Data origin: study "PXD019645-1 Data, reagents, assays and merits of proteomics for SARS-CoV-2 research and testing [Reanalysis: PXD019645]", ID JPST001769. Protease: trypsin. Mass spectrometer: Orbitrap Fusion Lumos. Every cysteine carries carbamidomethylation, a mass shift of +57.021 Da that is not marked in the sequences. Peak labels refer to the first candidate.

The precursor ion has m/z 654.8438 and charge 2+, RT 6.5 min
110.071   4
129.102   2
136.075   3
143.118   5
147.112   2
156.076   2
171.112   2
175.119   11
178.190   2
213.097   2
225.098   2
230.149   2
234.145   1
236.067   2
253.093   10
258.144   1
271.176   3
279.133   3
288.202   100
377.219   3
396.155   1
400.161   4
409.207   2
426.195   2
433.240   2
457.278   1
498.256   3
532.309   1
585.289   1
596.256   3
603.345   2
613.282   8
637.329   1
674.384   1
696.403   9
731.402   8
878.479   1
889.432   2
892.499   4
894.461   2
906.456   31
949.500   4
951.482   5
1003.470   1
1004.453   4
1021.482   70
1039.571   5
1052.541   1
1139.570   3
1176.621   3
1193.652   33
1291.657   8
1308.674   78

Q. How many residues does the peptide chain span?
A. It contains 11 residues.

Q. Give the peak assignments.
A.
ion	m/z
y1 +R	175.12
y2 +I	288.20
y6	696.40
y10	1193.65
b2 +DH	253.09
b3 +F	400.16
b5 +GR	613.28
b8 +PPV	906.46
b9 +D	1021.48
y2-NH3	271.18
y8-NH3	892.50
y9-NH3	1039.57
y10-NH3	1176.62
b5-NH3	596.26
b8-NH3	889.43
b9-H2O	1003.47
b9-NH3	1004.45
a2	225.10
a5	585.29
precursor	1308.67
int PPVD	409.21
int HFGR	498.26
Imm-H	110.07

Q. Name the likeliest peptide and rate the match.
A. DHFGRPPVDIR
Match probability: 99%

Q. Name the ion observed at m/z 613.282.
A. The peak at m/z 613.282 comes from b5, that is, the first 5 residues (DHFGR), charge 1+.

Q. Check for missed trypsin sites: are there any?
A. Missed sites: 0.